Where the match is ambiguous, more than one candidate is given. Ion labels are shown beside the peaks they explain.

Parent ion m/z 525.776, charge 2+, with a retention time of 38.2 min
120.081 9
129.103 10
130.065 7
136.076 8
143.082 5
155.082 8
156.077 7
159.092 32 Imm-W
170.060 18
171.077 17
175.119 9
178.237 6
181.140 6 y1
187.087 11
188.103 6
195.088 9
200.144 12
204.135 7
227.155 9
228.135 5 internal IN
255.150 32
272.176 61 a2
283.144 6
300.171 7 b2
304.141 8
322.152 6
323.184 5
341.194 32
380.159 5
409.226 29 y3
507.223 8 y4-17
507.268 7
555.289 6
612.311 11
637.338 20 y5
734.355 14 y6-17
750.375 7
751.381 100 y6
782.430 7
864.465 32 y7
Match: WINLDNNR[Label:13C(6)]
Match probability: 99%
Formula: C39[13C]6H69N15O14
Theoretical neutral mass: 1049.5350 Da
Bonds covered: 5 of 7
Observed mass: 1049.537 Da
Stretches of unproven order: L4-D5

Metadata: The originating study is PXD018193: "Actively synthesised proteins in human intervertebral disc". This sample is of Homo sapiens origin. Conditions of this sample: material: nucleus pulposus; clinical group: adolescent idiopathic scoliosis (young, non-degenerated); treatment: ex vivo explant culture with heavy arginine and lysine in hypoxia (1% oxygen); time: 7 days; medium: arginine- and lysine-free alpha-MEM with 10% dialysed FBS, Arg6 and Lys4. Enzyme used for proteolysis: trypsin. Fragment spectra were generated by HCD and measured on Orbitrap Fusion Lumos.